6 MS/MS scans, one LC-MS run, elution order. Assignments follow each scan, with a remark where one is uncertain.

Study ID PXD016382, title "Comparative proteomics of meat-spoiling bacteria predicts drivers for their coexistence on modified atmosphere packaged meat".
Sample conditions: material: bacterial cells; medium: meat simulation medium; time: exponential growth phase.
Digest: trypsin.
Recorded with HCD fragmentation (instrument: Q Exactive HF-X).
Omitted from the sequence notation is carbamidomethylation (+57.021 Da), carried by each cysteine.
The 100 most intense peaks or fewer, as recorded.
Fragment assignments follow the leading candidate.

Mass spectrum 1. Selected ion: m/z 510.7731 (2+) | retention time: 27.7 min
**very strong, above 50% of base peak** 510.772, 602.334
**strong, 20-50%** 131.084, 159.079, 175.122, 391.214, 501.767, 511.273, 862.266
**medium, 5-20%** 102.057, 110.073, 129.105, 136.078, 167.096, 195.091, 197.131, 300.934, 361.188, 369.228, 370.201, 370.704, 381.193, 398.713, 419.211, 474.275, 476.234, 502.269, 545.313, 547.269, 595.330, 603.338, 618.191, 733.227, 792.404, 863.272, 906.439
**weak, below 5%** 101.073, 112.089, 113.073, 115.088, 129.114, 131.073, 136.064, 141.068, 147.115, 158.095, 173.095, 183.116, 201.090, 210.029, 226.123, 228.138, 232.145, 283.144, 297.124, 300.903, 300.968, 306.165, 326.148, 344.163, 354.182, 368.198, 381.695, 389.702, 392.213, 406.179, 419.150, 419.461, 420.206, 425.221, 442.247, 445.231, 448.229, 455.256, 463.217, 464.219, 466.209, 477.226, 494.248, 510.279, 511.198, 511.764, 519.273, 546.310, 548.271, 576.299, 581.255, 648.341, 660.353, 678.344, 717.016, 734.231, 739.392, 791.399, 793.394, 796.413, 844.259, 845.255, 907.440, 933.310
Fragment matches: 175.122 = y1 +R, 361.188 = y3 +GE, 474.275 = y4 +L, 545.313 = y5 +A, 602.334 = y6 +G, 739.392 = y7 +H, 370.201 = y7^2, 796.413 = y8 +G, 398.713 = y8^2, 455.256 = y9^2 +I, 419.211 = b4, 476.234 = b5 +G, 547.269 = b6 +A, 660.353 = b7 +L, 158.095 = y1-17, 344.163 = y3-17, 389.702 = y8-18^2, 197.131 = a2, 391.214 = a4, 519.273 = a6, 501.767 = precursor-18^2, 510.772 = precursor^2, 167.096 = int GH-28, 195.091 = int GH, 102.057 = immonium E, 110.073 = immonium H, 112.089 = immonium R-17, 129.114 = immonium R, 370.704 = y7^2+i, 502.269 = precursor-18^2+i, 511.273 = precursor^2+i, 548.271 = b6+i, 603.338 = y6+i
Candidates:
1. (pyro)-EIGHGALGER, probable, 90%
Modified residues: cyclisation to pyroglutamate on the N-terminus | Precursor mass error: +16.5 ppm | Share of listed intensity explained: 60% | Bond coverage: 8 of 9

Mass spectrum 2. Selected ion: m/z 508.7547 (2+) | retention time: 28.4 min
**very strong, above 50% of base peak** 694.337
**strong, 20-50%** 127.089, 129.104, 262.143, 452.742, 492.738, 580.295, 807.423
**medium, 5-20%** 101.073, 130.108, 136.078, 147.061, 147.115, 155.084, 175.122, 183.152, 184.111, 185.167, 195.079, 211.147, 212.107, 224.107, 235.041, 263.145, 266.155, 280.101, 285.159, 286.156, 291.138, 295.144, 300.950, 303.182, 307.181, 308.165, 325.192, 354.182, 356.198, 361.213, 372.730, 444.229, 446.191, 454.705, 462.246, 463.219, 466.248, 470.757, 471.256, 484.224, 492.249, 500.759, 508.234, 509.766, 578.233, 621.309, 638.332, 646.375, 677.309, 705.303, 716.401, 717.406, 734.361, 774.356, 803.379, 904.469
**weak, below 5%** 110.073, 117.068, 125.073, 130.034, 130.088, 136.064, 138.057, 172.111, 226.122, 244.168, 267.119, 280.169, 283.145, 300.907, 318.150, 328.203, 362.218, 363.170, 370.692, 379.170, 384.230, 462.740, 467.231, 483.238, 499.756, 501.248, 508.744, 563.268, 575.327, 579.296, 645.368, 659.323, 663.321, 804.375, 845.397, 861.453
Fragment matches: -
Candidates: no reliable match

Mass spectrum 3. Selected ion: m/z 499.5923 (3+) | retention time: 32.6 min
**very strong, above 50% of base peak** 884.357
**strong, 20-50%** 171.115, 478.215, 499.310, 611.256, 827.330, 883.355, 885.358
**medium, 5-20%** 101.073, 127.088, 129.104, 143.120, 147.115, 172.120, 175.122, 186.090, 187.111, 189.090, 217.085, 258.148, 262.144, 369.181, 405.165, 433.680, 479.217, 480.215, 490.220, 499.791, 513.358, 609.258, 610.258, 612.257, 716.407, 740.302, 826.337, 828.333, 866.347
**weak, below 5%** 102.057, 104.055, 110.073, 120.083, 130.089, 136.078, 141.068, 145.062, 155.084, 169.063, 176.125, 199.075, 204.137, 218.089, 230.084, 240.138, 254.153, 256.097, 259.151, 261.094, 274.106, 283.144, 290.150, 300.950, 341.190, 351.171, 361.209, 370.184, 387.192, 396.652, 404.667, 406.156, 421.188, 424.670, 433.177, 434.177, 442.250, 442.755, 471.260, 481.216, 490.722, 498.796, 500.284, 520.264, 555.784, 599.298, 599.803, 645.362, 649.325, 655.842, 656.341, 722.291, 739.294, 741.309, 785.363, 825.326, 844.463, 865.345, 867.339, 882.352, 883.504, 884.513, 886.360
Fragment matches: 147.115 = y1 +K, 649.325 = y6, 520.264 = y9^2 +FDK, 555.784 = y10^2 +A, 599.298 = y11^2 +S, 655.842 = y12^2 +L, 186.090 = b2 +AN, 129.104 = y1-18, 130.089 = y1-17, 169.063 = b2-17, 369.181 = b4-17, 101.073 = immonium Q, 102.057 = immonium E, 120.083 = immonium F, 370.184 = b4-17+i, 599.803 = y11^2+i, 656.341 = y12^2+i
Candidates:
1. ANLSAFDKGEQSTK isolated at M+1, probable, 90%
Modified residues: none | Share of listed intensity explained: 10% | Bond coverage: 6 of 13

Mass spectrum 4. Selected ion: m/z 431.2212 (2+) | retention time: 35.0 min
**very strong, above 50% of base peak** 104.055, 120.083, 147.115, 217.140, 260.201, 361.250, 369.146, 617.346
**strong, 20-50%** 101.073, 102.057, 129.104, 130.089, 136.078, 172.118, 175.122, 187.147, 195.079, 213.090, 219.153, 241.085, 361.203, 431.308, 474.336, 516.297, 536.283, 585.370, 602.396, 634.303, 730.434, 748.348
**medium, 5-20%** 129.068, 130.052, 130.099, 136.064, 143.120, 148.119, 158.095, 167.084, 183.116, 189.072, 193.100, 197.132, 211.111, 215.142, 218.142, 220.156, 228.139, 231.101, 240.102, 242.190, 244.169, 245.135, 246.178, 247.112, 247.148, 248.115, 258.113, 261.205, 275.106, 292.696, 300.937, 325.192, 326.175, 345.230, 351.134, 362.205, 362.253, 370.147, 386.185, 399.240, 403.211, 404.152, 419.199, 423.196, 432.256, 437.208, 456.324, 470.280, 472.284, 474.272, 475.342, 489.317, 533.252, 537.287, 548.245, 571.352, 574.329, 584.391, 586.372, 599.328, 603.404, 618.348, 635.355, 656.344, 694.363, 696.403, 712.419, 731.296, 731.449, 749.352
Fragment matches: 175.122 = y1 +R, 361.203 = y2 +W, 533.252 = y4 +GD, 634.303 = y5 +T, 748.348 = y6 +N, 228.139 = b2 +IN, 158.095 = y1-17, 211.111 = b2-17, 362.205 = y2+i, 749.352 = y6+i
Candidates:
1. INTGDWR, favoured, 70%

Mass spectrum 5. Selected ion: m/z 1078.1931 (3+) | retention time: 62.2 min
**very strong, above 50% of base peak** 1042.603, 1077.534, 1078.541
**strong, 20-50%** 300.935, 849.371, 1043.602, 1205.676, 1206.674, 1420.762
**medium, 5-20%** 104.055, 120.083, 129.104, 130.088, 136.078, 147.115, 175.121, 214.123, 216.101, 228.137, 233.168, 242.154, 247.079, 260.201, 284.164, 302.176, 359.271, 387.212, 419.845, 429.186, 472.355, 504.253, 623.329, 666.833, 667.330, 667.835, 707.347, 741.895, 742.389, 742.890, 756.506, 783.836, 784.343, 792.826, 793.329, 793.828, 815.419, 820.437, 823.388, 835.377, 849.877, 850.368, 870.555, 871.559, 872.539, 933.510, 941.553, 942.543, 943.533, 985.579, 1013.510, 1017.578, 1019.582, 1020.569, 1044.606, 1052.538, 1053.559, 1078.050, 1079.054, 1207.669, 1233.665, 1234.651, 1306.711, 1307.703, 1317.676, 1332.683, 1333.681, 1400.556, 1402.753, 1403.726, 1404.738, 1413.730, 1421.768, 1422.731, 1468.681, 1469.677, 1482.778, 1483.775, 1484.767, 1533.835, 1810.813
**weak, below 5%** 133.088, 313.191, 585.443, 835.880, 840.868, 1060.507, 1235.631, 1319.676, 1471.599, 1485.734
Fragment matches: 147.115 = y1 +K, 260.201 = y2 +L, 359.271 = y3 +V, 472.355 = y4 +L, 585.443 = y5 +L, 756.506 = y7 +GN, 870.555 = y8 +N, 985.579 = y9 +D, 1042.603 = y10 +G, 1205.676 = y11 +Y, 1306.711 = y12 +T, 1420.762 = y13 +N, 1533.835 = y14 +L, 1319.676 = y23^2, 247.079 = b2 +MD, 793.329 = b13^2, 129.104 = y1-18, 130.088 = y1-17, 1402.753 = y13-18, 1403.726 = y13-17, 840.868 = b14-18^2, 284.164 = int SLT-18, 302.176 = int SLT, 104.055 = immonium M, 136.078 = immonium Y, 793.828 = b13^2+i, 871.559 = y8+i, 1043.602 = y10+i, 1044.606 = y10+2i, 1206.674 = y11+i, 1207.669 = y11+2i, 1307.703 = y12+i, 1404.738 = y13-17+i, 1421.768 = y13+i
Candidates:
1. MDM(ox)SLTMCHLYAN(deam)LLNTYGDNGNLLVLK isolated at M+1, favoured, 65%
2. MDMSLTM(ox)CHLYANLLNTYGDNGNLLVLK isolated at M+2, outside chance, 15%
3. MDM(ox)SLTMCHLYANLLNTYGDNGNLLVLK isolated at M+2, outside chance, 5%

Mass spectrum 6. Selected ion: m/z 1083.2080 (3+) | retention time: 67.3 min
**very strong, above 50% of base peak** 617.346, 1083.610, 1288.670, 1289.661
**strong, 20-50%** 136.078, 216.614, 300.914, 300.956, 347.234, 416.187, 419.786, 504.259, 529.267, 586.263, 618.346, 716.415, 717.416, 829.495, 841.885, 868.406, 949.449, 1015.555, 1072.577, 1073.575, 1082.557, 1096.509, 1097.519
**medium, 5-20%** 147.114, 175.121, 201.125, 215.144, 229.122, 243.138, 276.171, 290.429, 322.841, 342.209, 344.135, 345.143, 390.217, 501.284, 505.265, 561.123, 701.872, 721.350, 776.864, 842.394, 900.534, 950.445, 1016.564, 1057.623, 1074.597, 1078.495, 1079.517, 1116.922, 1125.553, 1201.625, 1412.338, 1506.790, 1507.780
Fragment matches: 175.121 = y1 +R, 276.171 = y2 +T, 390.217 = y3 +N, 504.259 = y4 +N, 617.346 = y5 +L, 716.415 = y6 +V, 829.495 = y7 +L, 900.534 = y8 +A, 1015.555 = y9 +D, 1072.577 = y10 +G, 1201.625 = y11 +E, 1288.670 = y12 +S, 949.449 = b9, 1096.509 = b10 +F, 776.864 = b14^2, 1078.495 = b10-18, 201.125 = int LS, 243.138 = int LE, 586.263 = int PDMLE, 136.078 = immonium Y, 505.265 = y4+i, 618.346 = y5+i, 717.416 = y6+i, 950.445 = b9+i, 1016.564 = y9+i, 1073.575 = y10+i, 1097.519 = b10+i
Candidates:
1. ETGAYRDGVFPDMLEYLSEGDALVLNNTR isolated at M+2, secure, 99%
Modified residues: none | Share of listed intensity explained: 52% | Bond coverage: 15 of 28